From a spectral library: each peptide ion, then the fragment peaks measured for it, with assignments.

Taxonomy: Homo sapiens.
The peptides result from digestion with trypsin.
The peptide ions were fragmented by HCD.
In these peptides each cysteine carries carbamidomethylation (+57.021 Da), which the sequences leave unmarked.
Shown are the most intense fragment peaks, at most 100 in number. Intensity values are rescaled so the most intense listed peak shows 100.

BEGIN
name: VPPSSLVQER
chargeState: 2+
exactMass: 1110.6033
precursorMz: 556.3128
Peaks
116.071 : 1.3%
126.056 : 4.9%
129.103 : 1.1%
157.098 : 3.5% [int. PS-CO]
158.093 : 1.4% [y1-NH3+]
167.082 : 1.7% [int. PS-H2O]
167.119 : 1.1% [int. PP-CO]
169.135 : 38.4% [a2+]
175.120 : 12.3% [y1+]
185.093 : 4.5% [int. PS]
195.114 : 3.4% [int. PP]
197.130 : 19.7% [b2+]
254.116 : 3.0% [int. PSS-H2O]
269.126 : 1.0%
272.126 : 1.7% [int. PSS]
282.147 : 2.3% [int. PPS]
304.163 : 12.4% [y2+]
357.212 : 1.5%
367.201 : 2.1%
385.211 : 2.8% [int. PSSL]
397.187 : 1.3%
415.197 : 1.7% [y3-NH3+]
432.224 : 4.3% [y3+]
433.210 : 2.1%
456.284 : 1.1%
458.251 : 4.7% [y8++]
458.747 : 5.0%
464.253 : 1.3%
482.263 : 1.6% [int. PPSSL]
484.279 : 2.1% [int. PSSLV]
506.778 : 21.4% [y9++]
507.274 : 21.5%
531.292 : 8.9% [y4+]
532.281 : 4.3%
581.333 : 1.9% [b6+]
644.377 : 5.2% [y5+]
645.366 : 3.1%
710.382 : 3.0%
713.397 : 1.2% [y6-H2O+]
714.384 : 1.6% [y6-NH3+]
731.409 : 13.0% [y6+]
732.401 : 11.0%
741.384 : 1.1%
742.372 : 1.0%
800.432 : 1.4% [y7-H2O+]
801.417 : 1.2% [y7-NH3+]
818.442 : 16.8% [y7+]
819.434 : 13.6%
828.426 : 1.2%
829.416 : 1.3%
838.440 : 1.2%
839.433 : 1.0%
897.482 : 4.3% [y8-H2O+]
898.473 : 7.2% [y8-NH3+]
915.495 : 100.0% [y8+]
916.487 : 93.0%
1012.544 : 1.8% [y9+]
1013.539 : 2.4%
END
ID confidence: 99%

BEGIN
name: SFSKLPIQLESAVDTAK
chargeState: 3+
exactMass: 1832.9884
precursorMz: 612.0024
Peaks
112.076 : 4.8%
120.081 : 22.7% [F immonium]
129.102 : 18.9% [y1-H2O+]
130.086 : 24.5% [y1-NH3+]
131.081 : 3.8% [int. SA-CO]
136.075 : 13.4%
144.080 : 5.7%
147.112 : 11.2% [y1+]
157.097 : 11.8%
159.076 : 4.6% [int. SA]
159.091 : 3.4%
162.091 : 9.5%
171.113 : 3.1% [int. AV]
175.107 : 13.2%
183.149 : 13.5% [int. LP-CO]
185.092 : 10.5%
197.128 : 7.0%
198.123 : 3.6% [int. SK-H2O]
199.071 : 4.1% [int. ES-H2O]
201.123 : 5.3% [y2-NH3+]
203.102 : 12.1%
207.112 : 100.0% [a2+]
211.143 : 8.3% [int. LP]
215.139 : 9.4% [int. LE-CO]
216.133 : 11.4% [int. SK]
217.081 : 4.2% [int. ES]
218.150 : 6.0% [y2+]
225.123 : 4.3% [int. LE-H2O]
235.107 : 17.2% [b2+]
242.149 : 3.5% [int. IQ]
243.133 : 6.1% [int. LE]
256.092 : 3.7%
258.144 : 4.3% [y5-H2O++]
265.117 : 5.7%
270.107 : 3.2%
294.180 : 2.8%
300.118 : 14.7%
301.187 : 6.6% [y3-H2O+]
311.207 : 9.4% [int. SKL-H2O]
312.155 : 2.8% [int. LES-H2O]
316.130 : 8.7%
316.691 : 4.9%
318.129 : 16.8%
319.197 : 18.5% [y3+]
321.684 : 6.4% [b6-H2O++]
329.218 : 7.6% [int. SKL]
330.164 : 3.7% [int. LES]
330.688 : 4.2% [b6++]
339.202 : 16.2% [int. PIQ]
369.176 : 4.6%
373.232 : 3.5%
403.221 : 3.9%
413.199 : 3.0%
416.212 : 5.0% [y4-H2O+]
431.212 : 3.7%
434.224 : 19.0% [y4+]
442.257 : 3.7% [b8-H2O++]
442.751 : 3.0% [b8-NH3++]
450.234 : 4.1% [b4+]
451.264 : 4.3% [b8++]
452.279 : 5.1%
462.233 : 10.5%
522.270 : 5.6% [y10-H2O++]
533.291 : 15.3% [y5+]
539.357 : 4.3%
545.310 : 13.7% [b5-H2O+]
556.381 : 2.8%
563.318 : 15.1% [b5+]
564.314 : 4.0%
577.261 : 6.2%
604.328 : 13.5% [y6+]
626.396 : 2.8%
632.378 : 3.0% [a6+]
636.347 : 4.0% [y12++]
642.361 : 3.0% [b6-H2O+]
649.403 : 3.0%
650.389 : 2.8%
660.373 : 6.6% [b6+]
667.413 : 15.3%
673.358 : 6.9%
678.307 : 23.5%
691.360 : 49.4% [y7+]
692.889 : 3.2% [y13++]
745.461 : 3.5% [a7+]
755.441 : 4.8% [b7-H2O+]
761.398 : 4.0%
773.458 : 14.9% [b7+]
791.391 : 21.1%
802.391 : 11.5% [y8-H2O+]
820.402 : 26.8% [y8+]
848.430 : 3.7%
884.492 : 3.7% [b8-NH3+]
901.511 : 9.5% [b8+]
904.474 : 8.8%
933.486 : 21.3% [y9+]
985.487 : 3.1%
1019.503 : 20.5%
1044.524 : 6.3% [y10-NH3+]
1061.544 : 4.3% [y10+]
1271.681 : 11.3% [y12+]
END
ID confidence: 99%

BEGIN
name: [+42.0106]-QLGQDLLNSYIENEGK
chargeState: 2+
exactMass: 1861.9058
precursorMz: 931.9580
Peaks
101.071 : 23.1% [Q immonium]
114.365 : 5.4%
120.081 : 8.9%
126.055 : 41.6%
128.107 : 7.7%
129.066 : 11.2%
129.102 : 51.7% [y1-H2O+]
130.086 : 12.1% [y1-NH3+]
136.076 : 53.8% [Y immonium]
138.055 : 7.7%
143.082 : 33.2% [a1+]
147.113 : 22.1% [y1+]
153.066 : 6.8%
159.092 : 31.7%
175.119 : 8.4%
186.088 : 24.3% [int. GQ]
186.124 : 10.0% [y2-H2O+]
193.134 : 9.8%
197.129 : 22.9%
199.107 : 6.9%
201.122 : 8.1%
202.082 : 5.9% [int. NS]
204.135 : 47.7% [y2+]
210.026 : 13.2%
216.099 : 10.3% [int. QD-CO]
221.129 : 88.6%
225.123 : 5.9% [int. IE-H2O]
226.082 : 28.9%
228.134 : 8.4% [int. LN]
238.156 : 27.0%
239.138 : 51.8%
243.136 : 7.8% [int. IE]
244.093 : 53.0% [int. QD]
249.123 : 100.0%
249.150 : 7.0%
249.160 : 9.0%
256.140 : 7.1%
256.165 : 74.1% [a2+]
266.151 : 32.2% [b2-H2O+]
267.133 : 23.9% [b2-NH3+]
284.087 : 34.3%
284.160 : 10.7% [b2+]
299.170 : 6.9% [int. LGQ]
301.114 : 38.4% [int. GQD]
315.166 : 27.7% [y3-H2O+]
323.171 : 13.9% [b3-H2O+]
324.156 : 9.1% [b3-NH3+]
333.176 : 14.0% [y3+]
341.182 : 9.2% [b3+]
341.218 : 13.6% [int. LLN]
357.178 : 9.3% [int. QDL]
365.146 : 9.9% [int. NSY]
406.205 : 6.5%
410.201 : 8.3%
414.200 : 11.7% [int. LGQD]
430.193 : 23.7% [y4-NH3+]
434.206 : 10.0%
447.220 : 53.0% [y4+]
452.217 : 11.1% [b4-NH3+]
478.234 : 7.4%
492.250 : 6.5%
501.161 : 5.8%
525.231 : 31.1%
548.247 : 12.9%
549.230 : 44.1%
558.252 : 10.5% [y5-H2O+]
567.243 : 40.4% [b5-NH3+]
576.266 : 57.3% [y5+]
584.262 : 11.5% [b5+]
638.316 : 7.7%
689.345 : 57.0% [y6+]
721.338 : 7.1%
774.420 : 6.5%
777.394 : 9.4%
852.395 : 9.8%
939.439 : 29.2% [y8+]
1036.461 : 7.9% [y9-NH3+]
1053.484 : 35.2% [y9+]
1166.564 : 39.7% [y10+]
1167.583 : 10.1%
1563.458 : 8.0%
1580.765 : 8.3%
END
ID confidence: 99%

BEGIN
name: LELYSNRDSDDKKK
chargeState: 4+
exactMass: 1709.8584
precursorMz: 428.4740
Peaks
102.056 : 18.9% [E immonium]
104.053 : 5.4%
110.072 : 24.1%
120.081 : 15.0%
129.102 : 63.5% [y1-H2O+]
130.087 : 14.2% [y1-NH3+]
136.076 : 98.0% [Y immonium]
137.105 : 6.9%
137.117 : 52.0%
147.113 : 25.9% [y1+]
148.076 : 6.2%
155.127 : 13.0%
173.129 : 6.5%
175.119 : 9.3%
183.113 : 7.7%
185.129 : 6.5%
185.165 : 18.1%
193.642 : 5.3% [y3-NH3++]
197.129 : 21.2%
201.124 : 8.7%
202.155 : 5.2% [y3++]
207.113 : 4.6%
208.954 : 24.6%
213.161 : 5.1%
215.139 : 77.3% [a2+]
223.107 : 4.3%
225.123 : 6.8% [b2-H2O+]
229.119 : 4.4%
230.113 : 4.3%
235.107 : 6.3%
240.115 : 4.7%
243.134 : 39.0% [b2+]
244.131 : 17.9% [int. DK]
248.150 : 4.8%
249.160 : 34.6% [int. LY-CO]
250.664 : 5.4% [y4-H2O++]
257.196 : 5.1% [y2-H2O+]
259.669 : 17.1% [y4++]
275.207 : 9.8% [y2+]
277.155 : 8.1% [int. LY]
304.161 : 8.4%
318.922 : 11.4%
319.171 : 5.2%
338.181 : 4.9%
359.028 : 30.8%
360.698 : 6.6% [y6++]
376.194 : 13.4%
400.219 : 5.5%
403.303 : 9.6% [y3+]
422.914 : 4.6%
430.238 : 4.4%
446.554 : 6.7%
452.557 : 17.4% [y11+++]
461.237 : 4.5%
463.228 : 5.1%
468.268 : 5.9%
473.264 : 5.3%
479.224 : 8.7%
484.248 : 7.5%
490.252 : 22.8% [y12+++]
490.919 : 7.1%
497.791 : 4.6%
498.259 : 5.3%
502.292 : 12.4%
502.539 : 7.3%
506.798 : 14.3%
507.046 : 13.1%
511.273 : 6.0%
518.332 : 6.1% [y4+]
521.255 : 6.6%
521.594 : 6.9%
522.265 : 7.1%
523.743 : 12.0%
527.262 : 19.5%
527.749 : 4.5%
528.773 : 14.9%
531.311 : 6.7%
537.776 : 21.6%
553.284 : 8.6% [y9++]
574.328 : 4.4%
579.289 : 10.3%
585.739 : 10.1%
586.230 : 4.5%
587.310 : 28.7%
587.802 : 31.5%
588.297 : 18.9%
596.800 : 100.0% [y10++]
605.276 : 10.9%
620.307 : 12.8%
624.016 : 5.3%
634.329 : 7.0%
669.325 : 16.5% [y11-H2O++]
675.270 : 11.0%
678.332 : 81.2% [y11++]
790.294 : 12.2%
838.336 : 11.2%
918.386 : 8.1%
951.421 : 4.8%
953.360 : 9.7%
1081.456 : 8.3%
END
ID confidence: 99%